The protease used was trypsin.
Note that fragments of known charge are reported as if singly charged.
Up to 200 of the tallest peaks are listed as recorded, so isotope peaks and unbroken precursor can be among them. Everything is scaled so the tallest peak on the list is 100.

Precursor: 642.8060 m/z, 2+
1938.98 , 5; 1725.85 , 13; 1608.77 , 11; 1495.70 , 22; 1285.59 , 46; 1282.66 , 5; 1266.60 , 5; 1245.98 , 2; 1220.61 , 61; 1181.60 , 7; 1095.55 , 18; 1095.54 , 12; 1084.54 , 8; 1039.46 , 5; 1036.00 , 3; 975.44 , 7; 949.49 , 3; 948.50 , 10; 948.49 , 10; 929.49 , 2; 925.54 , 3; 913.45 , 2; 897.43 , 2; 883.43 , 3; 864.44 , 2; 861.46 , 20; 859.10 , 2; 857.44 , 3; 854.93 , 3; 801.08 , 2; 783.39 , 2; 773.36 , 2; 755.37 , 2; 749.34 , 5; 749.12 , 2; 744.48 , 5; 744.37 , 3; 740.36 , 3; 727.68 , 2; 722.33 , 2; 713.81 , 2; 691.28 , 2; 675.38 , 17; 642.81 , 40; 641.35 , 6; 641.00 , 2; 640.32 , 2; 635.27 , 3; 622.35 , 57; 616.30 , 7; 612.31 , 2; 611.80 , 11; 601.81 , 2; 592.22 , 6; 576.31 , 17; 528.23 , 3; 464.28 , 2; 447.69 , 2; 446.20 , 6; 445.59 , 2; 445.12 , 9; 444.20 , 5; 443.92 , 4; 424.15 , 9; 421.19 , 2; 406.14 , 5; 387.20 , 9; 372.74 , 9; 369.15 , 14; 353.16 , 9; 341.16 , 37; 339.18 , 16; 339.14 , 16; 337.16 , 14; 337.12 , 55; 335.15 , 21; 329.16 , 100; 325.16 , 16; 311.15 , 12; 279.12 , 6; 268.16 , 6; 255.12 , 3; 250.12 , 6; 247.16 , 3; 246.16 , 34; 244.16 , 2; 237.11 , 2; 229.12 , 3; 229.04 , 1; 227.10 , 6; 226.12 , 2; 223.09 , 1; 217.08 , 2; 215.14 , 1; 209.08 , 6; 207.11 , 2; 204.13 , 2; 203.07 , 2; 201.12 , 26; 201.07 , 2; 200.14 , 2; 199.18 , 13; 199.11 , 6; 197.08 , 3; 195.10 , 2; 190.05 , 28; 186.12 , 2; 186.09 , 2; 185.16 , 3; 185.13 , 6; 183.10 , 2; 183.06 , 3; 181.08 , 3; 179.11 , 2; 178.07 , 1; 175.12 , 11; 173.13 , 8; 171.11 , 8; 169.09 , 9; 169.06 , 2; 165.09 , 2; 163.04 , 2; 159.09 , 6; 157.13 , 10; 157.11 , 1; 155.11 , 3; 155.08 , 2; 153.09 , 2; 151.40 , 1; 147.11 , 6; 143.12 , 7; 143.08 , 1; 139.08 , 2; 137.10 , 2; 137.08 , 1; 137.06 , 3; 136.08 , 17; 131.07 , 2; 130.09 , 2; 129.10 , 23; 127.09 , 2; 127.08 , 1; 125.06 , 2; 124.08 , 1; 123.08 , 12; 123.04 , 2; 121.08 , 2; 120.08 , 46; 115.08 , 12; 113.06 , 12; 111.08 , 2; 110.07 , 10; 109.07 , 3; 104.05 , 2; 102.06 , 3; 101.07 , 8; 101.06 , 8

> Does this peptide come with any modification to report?
Yes, it carries acetylation on the N-terminus and oxidation on M1.

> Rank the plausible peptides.
1. [+42.0106]-M[+15.9949]FSWVSKDAR, probability 0.99

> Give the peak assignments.
immonium M = 104.05, immonium F = 120.08, immonium F+i = 121.08, y1-H2O = 157.11, immonium W = 159.09, y1 = 175.12, b1 = 190.05, y2 = 246.16, y2+i = 247.16, b2 = 337.12, b3-H2O = 406.14, int FSW = 421.19, b3 = 424.15, y5 = 576.31, b4-H2O = 592.22, precursor(2+) = 642.81, y6 = 675.38, y7 = 861.46, y8 = 948.49, y8+i = 949.49, b8 = 1039.46, y9 = 1095.55

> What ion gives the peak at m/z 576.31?
The signal at m/z 576.31 corresponds to y5, namely the last 5 residues (SKDAR), charge 1+.

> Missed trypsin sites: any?
It contains 1, located after K7.